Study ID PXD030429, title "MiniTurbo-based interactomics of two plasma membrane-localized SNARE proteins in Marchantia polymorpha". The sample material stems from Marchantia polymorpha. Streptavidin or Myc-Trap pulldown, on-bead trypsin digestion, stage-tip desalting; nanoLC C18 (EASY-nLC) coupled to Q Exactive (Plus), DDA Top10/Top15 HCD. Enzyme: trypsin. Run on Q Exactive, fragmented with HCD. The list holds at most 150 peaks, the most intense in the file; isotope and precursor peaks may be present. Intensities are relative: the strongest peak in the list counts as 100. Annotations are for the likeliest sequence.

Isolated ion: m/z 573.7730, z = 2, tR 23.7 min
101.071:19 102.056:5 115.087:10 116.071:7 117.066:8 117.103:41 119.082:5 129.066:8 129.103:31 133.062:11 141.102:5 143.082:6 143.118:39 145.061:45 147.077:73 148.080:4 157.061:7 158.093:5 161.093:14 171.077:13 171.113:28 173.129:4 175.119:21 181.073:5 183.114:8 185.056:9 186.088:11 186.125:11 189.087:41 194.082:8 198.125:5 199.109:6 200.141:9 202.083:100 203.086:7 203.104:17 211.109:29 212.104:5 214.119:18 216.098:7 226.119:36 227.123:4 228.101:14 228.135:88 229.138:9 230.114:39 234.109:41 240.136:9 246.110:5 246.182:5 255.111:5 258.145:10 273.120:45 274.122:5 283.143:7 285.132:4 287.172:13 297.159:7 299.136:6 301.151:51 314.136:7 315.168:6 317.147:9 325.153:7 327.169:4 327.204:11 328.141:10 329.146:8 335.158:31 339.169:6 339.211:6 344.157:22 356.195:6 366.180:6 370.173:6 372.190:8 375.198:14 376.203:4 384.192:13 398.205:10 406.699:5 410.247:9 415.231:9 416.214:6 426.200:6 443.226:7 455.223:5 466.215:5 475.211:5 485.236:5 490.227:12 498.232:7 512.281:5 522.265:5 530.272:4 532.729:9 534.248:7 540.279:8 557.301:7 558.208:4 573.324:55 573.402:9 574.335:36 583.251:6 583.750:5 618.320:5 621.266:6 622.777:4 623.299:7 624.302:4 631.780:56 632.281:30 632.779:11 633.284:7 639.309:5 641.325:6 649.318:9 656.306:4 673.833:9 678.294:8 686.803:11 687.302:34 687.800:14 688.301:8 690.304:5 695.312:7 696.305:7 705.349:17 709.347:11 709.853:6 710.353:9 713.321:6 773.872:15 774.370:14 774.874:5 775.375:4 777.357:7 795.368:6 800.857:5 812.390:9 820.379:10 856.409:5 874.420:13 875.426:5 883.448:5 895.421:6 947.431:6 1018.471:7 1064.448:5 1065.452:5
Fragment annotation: b2 (202.083), y2 (147.077), b3 (273.120), y3 (234.109), y4 (335.158), internal-QGTG (344.157), imm(Q) (101.071), y10 (874.420), internal-TGV (258.145), y4-H2O (317.147), internal-TGV-H2O (240.136), b9 (812.390), b2-NH3 (185.056), y8 (649.318), internal-PQGTGV (540.279), y2-H2O (129.066), b8-H2O (695.312), internal-NAP (283.143), y3-H2O (216.098), internal-APQ (297.159), b5 (498.232), b2 isotope (203.086), internal-GTGV (315.168), b8 (713.321), y5-H2O (416.214), b9-NH3 (795.368), b10-H2O (895.421), b4 (370.173), y10 isotope (875.426), b3 isotope (274.122), b3-H2O (255.111), internal-TSG (246.110), b7 (656.306), y2 isotope (148.080)
Best candidate: SNAPQGTGVTSGA
Reliability: 0.99
PTMs: none | Calculated monoisotopic mass: 1145.5313 Da | Precursor mass error: +0.1 ppm | Intensity explained: 26% | Cleavages seen: 9 of 12 | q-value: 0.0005 | Cleavage: one end was not made by the enzyme | Stretches of unproven order: S1-N2, G6-T7, G12-A13